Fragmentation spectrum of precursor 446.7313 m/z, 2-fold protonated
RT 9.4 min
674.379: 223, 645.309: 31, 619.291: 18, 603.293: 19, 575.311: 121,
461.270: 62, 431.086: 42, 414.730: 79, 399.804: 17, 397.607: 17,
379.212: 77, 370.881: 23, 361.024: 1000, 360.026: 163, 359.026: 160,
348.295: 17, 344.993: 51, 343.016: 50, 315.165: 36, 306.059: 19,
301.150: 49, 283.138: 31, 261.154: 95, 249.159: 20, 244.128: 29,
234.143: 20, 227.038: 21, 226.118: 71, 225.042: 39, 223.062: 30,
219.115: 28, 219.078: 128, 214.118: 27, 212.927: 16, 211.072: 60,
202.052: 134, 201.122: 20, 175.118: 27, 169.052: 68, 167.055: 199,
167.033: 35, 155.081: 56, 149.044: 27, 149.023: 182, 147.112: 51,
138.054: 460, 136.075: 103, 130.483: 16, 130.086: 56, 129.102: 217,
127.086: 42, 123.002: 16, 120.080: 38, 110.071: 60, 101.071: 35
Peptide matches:
1) AM[+15.9949]VNSLNK 99%
Calculated mass: 891.4484 Da; Precursor mass error: -0.4 ppm; Share of listed intensity explained: 24%; Bond coverage: 5 of 7; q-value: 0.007; From protein: Major antigen-like (LOC116302485, A0A6P8ILG1); Observed mass: 891.448 Da
Peak identities:
674.379: 223 y6, 645.309: 31 ?, 619.291: 18 ?, 603.293: 19 ?, 575.311: 121 y5,
461.270: 62 y4, 431.086: 42 ?, 414.730: 79 precursor-CH4SO(2+), 399.804: 17 ?, 397.607: 17 ?,
379.212: 77 ?, 370.881: 23 ?, 361.024: 1000 ?, 360.026: 163 ?, 359.026: 160 ?,
348.295: 17 ?, 344.993: 51 ?, 343.016: 50 ?, 315.165: 36 ?, 306.059: 19 ?,
301.150: 49 ?, 283.138: 31 ?, 261.154: 95 y2, 249.159: 20 ?, 244.128: 29 y2-NH3,
234.143: 20 ?, 227.038: 21 ?, 226.118: 71 ?, 225.042: 39 ?, 223.062: 30 ?,
219.115: 28 ?, 219.078: 128 b2, 214.118: 27 ?, 212.927: 16 ?, 211.072: 60 ?,
202.052: 134 ?, 201.122: 20 ?, 175.118: 27 ?, 169.052: 68 ?, 167.055: 199 ?,
167.033: 35 ?, 155.081: 56 b2-CH4SO, 149.044: 27 ?, 149.023: 182 ?, 147.112: 51 y1,
138.054: 460 ?, 136.075: 103 ?, 130.483: 16 ?, 130.086: 56 y1-NH3, 129.102: 217 y1-H2O,
127.086: 42 ?, 123.002: 16 ?, 120.080: 38 ?, 110.071: 60 ?, 101.071: 35 ?

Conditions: Sample species: Actinia fragacea. The sample: extract: SDT buffer protein extract, trypsin digest. Protein digestion was performed with trypsin. Measurements were performed with Q Exactive HF as the instrument.